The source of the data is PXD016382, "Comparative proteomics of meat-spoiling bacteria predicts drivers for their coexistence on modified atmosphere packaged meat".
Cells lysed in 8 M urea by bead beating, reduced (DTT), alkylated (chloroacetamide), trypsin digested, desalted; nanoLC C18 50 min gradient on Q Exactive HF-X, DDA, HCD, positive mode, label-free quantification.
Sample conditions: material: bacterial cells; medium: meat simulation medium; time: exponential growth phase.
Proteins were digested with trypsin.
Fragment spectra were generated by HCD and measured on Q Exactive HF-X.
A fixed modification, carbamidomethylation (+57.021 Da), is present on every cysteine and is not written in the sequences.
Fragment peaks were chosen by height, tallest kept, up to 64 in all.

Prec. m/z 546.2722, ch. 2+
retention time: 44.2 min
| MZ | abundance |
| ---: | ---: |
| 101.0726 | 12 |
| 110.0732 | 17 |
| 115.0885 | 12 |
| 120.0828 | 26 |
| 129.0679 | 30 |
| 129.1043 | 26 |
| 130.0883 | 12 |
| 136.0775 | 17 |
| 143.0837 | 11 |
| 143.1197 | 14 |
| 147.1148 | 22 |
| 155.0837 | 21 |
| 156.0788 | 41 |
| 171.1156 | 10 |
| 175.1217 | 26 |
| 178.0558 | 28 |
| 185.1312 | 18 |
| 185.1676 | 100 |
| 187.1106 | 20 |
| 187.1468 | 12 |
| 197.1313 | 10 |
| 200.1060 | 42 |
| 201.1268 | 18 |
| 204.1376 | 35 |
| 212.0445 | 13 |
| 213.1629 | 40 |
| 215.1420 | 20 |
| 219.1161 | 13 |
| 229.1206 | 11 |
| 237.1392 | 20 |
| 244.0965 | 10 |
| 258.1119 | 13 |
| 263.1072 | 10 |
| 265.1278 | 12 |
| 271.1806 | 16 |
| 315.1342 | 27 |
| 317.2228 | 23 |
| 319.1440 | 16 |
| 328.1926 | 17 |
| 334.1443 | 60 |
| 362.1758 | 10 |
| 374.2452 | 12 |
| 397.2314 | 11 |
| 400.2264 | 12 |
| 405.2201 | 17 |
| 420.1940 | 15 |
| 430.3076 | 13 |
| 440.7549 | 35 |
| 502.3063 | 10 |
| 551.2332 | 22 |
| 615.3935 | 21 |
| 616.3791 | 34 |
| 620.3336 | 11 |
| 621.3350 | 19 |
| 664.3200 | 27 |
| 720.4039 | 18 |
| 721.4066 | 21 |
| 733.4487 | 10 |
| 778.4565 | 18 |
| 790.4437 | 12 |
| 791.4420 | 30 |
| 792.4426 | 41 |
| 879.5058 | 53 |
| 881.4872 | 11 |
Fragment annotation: y1 = 156.0788, y2 = 319.1440, y3 = 420.1940, y4 = 551.2332, y5 = 664.3200, b2 = 129.0679, b3 = 200.1060, b4 = 315.1342, a2 = 101.0726, imm H = 110.0732, imm Y = 136.0775
Top candidate: AGADIIMTYH (prob. 0.99)
Share of listed intensity explained: 19%
Cleavages seen: 8 of 9
From protein: Delta-aminolevulinic acid dehydratase (hemB, A0A291KIZ4)
Location: 310-319
Organism: Brochothrix thermosphacta
Observed mass: 1090.530 Da
Order not shown by the fragments: A1-G2